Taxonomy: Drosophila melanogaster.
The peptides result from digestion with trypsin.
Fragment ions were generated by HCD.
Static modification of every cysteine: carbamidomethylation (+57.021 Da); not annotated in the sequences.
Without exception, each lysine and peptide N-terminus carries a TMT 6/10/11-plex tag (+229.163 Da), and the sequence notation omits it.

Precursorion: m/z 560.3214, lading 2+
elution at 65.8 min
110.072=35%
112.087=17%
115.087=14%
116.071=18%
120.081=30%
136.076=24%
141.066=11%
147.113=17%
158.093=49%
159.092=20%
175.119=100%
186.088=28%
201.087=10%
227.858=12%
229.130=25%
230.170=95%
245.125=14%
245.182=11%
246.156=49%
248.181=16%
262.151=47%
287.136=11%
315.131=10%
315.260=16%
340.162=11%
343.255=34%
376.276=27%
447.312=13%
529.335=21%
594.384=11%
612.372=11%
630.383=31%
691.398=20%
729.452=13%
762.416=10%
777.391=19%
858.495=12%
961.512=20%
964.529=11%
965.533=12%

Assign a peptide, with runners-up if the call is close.
  LWTVESR (near certain, 99%)

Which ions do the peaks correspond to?
112.087 -> Imm-R-NH3; 158.093 -> y1-NH3; 159.092 -> Imm-W; 175.119 -> y1; 230.170 -> tag ion; 245.125 -> y2-NH3; 262.151 -> y2; 315.260 -> a1; 343.255 -> b1; 529.335 -> b2; 612.372 -> b3-H2O; 630.383 -> b3; 729.452 -> b4; 777.391 -> y6; 858.495 -> b5

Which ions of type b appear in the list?
b1, b2, b3, b4 and b5.

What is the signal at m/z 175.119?
The signal at m/z 175.119 is annotated y1: the last residue (R), charge 1+.